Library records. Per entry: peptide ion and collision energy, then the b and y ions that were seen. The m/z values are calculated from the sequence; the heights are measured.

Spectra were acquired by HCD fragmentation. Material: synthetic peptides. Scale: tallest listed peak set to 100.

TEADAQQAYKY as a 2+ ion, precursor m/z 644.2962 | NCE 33
182.08/6.0 "y_1"
231.10/100.0 "b_2"
302.13/12.0 "b_3"
310.18/43.0 "y_2"
417.16/9.0 "b_4"
473.24/18.0 "y_3"
488.20/5.0 "b_5"
544.28/17.0 "y_4"
616.26/4.0 "b_6"
672.34/14.0 "y_5"
744.32/4.0 "b_7"
800.39/9.0 "y_6"
815.35/4.0 "b_8"
871.43/24.0 "y_7"
978.42/1.0 "b_9"
986.46/26.0 "y_8"
1057.49/68.0 "y_9"
1186.54/4.0 "y_10"

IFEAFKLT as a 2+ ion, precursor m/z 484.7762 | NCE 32
120.07/89.0 "y_1"
261.16/97.0 "b_2"
361.24/70.0 "y_3"
390.20/20.0 "b_3"
508.31/31.0 "y_4"
579.35/53.0 "y_5"
708.39/100.0 "y_6"
736.40/58.0 "b_6"
855.46/42.0 "y_7"

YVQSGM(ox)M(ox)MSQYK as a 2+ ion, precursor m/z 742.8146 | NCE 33
147.11/46.8 "y_1"
263.14/92.4 "b_2"
310.18/75.9 "y_2"
391.20/39.2 "b_3"
438.23/24.0 "y_3"
475.69/10.1 "y_7^2"
478.23/5.1 "b_4"
504.20/3.8 "y_8^2"
525.27/74.7 "y_4"
547.72/6.3 "y_9^2"
611.75/16.5 "y_10^2"
656.31/40.5 "y_5"
661.28/5.1 "y_11^2"
803.34/31.6 "y_6"
950.38/12.7 "y_7"
1007.40/41.8 "y_8"
1094.43/100.0 "y_9"
1222.49/30.4 "y_10"
1321.56/3.8 "y_11"

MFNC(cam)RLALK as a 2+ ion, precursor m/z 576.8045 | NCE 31
147.11/76.0 "y_1"
260.20/36.0 "y_2"
279.12/15.0 "b_2"
331.23/8.0 "y_3"
355.15/3.0 "b_5^2"
393.16/3.0 "b_3"
411.69/4.0 "b_6^2"
437.75/22.0 "y_7^2"
444.32/3.0 "y_4"
447.21/11.0 "b_7^2"
511.28/55.0 "y_8^2"
600.42/8.0 "y_5"
709.29/10.0 "b_5"
760.45/22.0 "y_6"
822.37/14.0 "b_6"
874.49/100.0 "y_7"
893.41/75.0 "b_7"
1006.50/83.0 "b_8"
1021.56/38.0 "y_8"

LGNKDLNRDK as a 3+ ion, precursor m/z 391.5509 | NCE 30
147.11/7.0 "y_1"
171.11/5.0 "b_2"
262.14/2.0 "y_2"
323.19/11.0 "y_5^2"
380.70/4.0 "y_6^2"
418.24/4.0 "y_3"
444.75/22.0 "y_7^2"
501.77/13.0 "y_8^2"
513.77/8.0 "b_9^2"
528.28/6.0 "b_5"
530.28/100.0 "y_9^2"
532.28/17.0 "y_4"
645.37/18.0 "y_5"
760.39/37.0 "y_6"
888.49/5.0 "y_7"

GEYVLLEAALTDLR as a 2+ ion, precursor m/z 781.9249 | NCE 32
175.12/10.0 "y_1"
187.07/15.0 "b_2"
288.20/77.0 "y_2"
350.13/89.0 "b_3"
403.23/10.0 "y_3"
449.20/34.0 "b_4"
504.28/20.0 "y_4"
562.29/18.0 "b_5"
617.36/28.0 "y_5"
675.37/5.0 "b_6"
688.40/45.0 "y_6"
759.44/69.0 "y_7"
804.41/2.0 "b_7"
875.45/3.0 "b_8"
888.48/100.0 "y_8"
946.49/3.0 "b_9"
1001.56/97.0 "y_9"
1114.65/78.0 "y_10"
1213.72/13.0 "y_11"
1376.78/2.0 "y_12"

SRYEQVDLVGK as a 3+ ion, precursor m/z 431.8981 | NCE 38
147.11/47.0 "y_1"
204.13/100.0 "y_2"
244.14/41.0 "b_2"
303.20/55.0 "y_3"
407.20/26.0 "b_3"
416.29/12.0 "y_4"
531.31/34.0 "y_5"
536.25/85.0 "b_4"
630.38/9.0 "y_6"
664.30/58.0 "b_5"
878.40/10.0 "b_7"

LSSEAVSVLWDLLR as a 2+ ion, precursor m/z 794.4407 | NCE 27
175.12/12.0 "y_1"
201.12/11.0 "b_2"
288.20/7.0 "y_2"
401.29/12.0 "y_3"
417.20/6.0 "b_4"
488.24/15.0 "b_5"
516.31/9.0 "y_4"
587.30/12.0 "b_6"
674.34/7.0 "b_7"
702.39/36.0 "y_5"
737.90/3.0 "y_13^2"
773.40/8.0 "b_8"
815.48/73.0 "y_6"
886.49/3.0 "b_9"
914.55/39.0 "y_7"
1001.58/100.0 "y_8"
1100.65/45.0 "y_9"
1171.68/28.0 "y_10"
1300.73/8.0 "y_11"
1387.76/7.0 "y_12"

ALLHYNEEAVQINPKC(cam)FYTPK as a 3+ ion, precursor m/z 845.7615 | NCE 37
147.11/33.0 "y_1"
185.13/21.0 "b_2"
244.17/100.0 "y_2"
345.21/18.0 "y_3"
435.27/37.0 "b_4"
485.74/5.0 "b_8^2"
520.77/5.0 "y_8^2"
521.25/9.0 "b_9^2"
598.33/22.0 "b_5"
655.34/6.0 "y_5"
712.38/20.0 "b_6"
815.38/19.0 "y_6"
841.42/23.0 "b_7"
943.47/8.0 "y_7"
970.46/37.0 "b_8"
1014.50/7.0 "b_17^2"
1040.52/23.0 "y_8"
1041.50/77.0 "b_9"
1140.57/27.0 "b_10"
1154.57/16.0 "y_9"
1268.63/19.0 "b_11"
1880.93/5.0 "b_16"

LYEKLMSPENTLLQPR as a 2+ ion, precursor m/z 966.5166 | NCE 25
272.17/33.3 "y_2"
400.23/16.7 "y_3"
534.29/16.7 "b_4"
647.38/33.3 "b_5"
763.92/33.3 "y_13^2"
778.42/50.0 "b_6"
828.44/16.7 "y_14^2"
865.45/50.0 "b_7"
1067.58/100.0 "y_9"
1154.62/66.7 "y_10"
1285.66/66.7 "y_11"
1398.74/33.3 "y_12"